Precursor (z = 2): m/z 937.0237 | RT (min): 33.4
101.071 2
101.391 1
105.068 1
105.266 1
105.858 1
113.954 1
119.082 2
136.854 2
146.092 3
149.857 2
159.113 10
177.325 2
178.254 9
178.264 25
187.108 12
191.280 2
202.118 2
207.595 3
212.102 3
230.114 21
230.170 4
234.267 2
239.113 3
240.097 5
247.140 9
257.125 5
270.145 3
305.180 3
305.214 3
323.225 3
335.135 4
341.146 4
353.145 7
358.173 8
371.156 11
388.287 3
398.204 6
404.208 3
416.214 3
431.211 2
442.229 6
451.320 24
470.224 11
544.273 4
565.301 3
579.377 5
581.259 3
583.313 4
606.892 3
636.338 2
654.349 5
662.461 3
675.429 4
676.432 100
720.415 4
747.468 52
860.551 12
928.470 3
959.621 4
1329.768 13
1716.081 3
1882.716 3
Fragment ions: 451.320 -> y1, 579.377 -> y2, 676.432 -> y3, 747.468 -> y4, 860.551 -> y5, 959.621 -> y6, 1329.768 -> y10, 187.108 -> b2, 416.214 -> b4, 544.273 -> b5, 720.415 -> y11-H2O++, 270.145 -> b3-H2O, 398.204 -> b4-H2O, 159.113 -> a2, 202.118 -> TQ-CO internal, 212.102 -> TQ-H2O internal, 230.114 -> TQ internal, 257.125 -> QQ internal, 358.173 -> TQQ internal, 371.156 -> PGSE internal, 470.224 -> PGSEV internal, 583.313 -> PGSEVI internal, 101.071 -> immonium Q, 305.214 -> cleaved tag
Leading candidate: SVTQQPGSEVIAPQK(tmtpro)
Match confidence: confident
Other candidates: none in contention
Molecular formula: C75[13C]7H138N20[15N]2O27
Theoretical neutral mass: 1872.0277 Da
Bonds covered: 9 of 14
Precursor neutral mass: 1872.033 Da
Residues whose order the peaks leave open: S1-V2, T3-Q4, P6-E9

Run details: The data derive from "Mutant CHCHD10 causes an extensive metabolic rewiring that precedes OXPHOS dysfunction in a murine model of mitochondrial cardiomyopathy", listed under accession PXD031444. The sample was prepared from Mus musculus. Sample conditions: material: heart. Protein digestion was performed with trypsin. Instrument: Orbitrap Fusion Lumos; fragmentation: HCD.